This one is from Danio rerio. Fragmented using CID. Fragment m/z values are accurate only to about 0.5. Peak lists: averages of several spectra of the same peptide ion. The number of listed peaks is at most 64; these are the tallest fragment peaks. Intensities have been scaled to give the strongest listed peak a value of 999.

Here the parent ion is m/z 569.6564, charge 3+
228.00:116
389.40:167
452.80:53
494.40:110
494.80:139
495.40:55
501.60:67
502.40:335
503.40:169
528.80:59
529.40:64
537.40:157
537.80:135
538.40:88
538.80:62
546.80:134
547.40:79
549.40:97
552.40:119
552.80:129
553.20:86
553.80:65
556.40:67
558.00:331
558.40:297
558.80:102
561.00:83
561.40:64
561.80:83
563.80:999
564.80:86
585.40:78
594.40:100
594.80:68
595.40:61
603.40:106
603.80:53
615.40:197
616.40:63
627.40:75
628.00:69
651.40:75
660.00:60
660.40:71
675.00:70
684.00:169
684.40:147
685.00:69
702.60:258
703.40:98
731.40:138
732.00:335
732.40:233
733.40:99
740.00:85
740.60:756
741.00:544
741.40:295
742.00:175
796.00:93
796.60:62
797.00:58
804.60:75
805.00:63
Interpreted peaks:
- y3+ +NQK, 389.40
- y4+ +L, 502.40
- y5+ +L, 615.40
- y6+ +S, 702.60
- y11++, 627.40
- y12++ +L, 684.00
- y13++ +L, 740.60
- y14++ +Q, 804.60
- b8++, 452.80
- b10++ +TS, 546.80
- b11++ +L, 603.40
- b12++ +L, 660.00
- b9-H2O++ or y13+++, 494.40
- p-H2O+++, 563.80
- y5+ isotope, 616.40
- y6+ isotope, 703.40
Proposed peptide: VQLLHAQNTSLLNQK
Reliability: almost certain, 99%
Next best: none in contention
Cleavages seen: 9 of 14 | Residues whose order the peaks leave open: H5-N8, N13-K15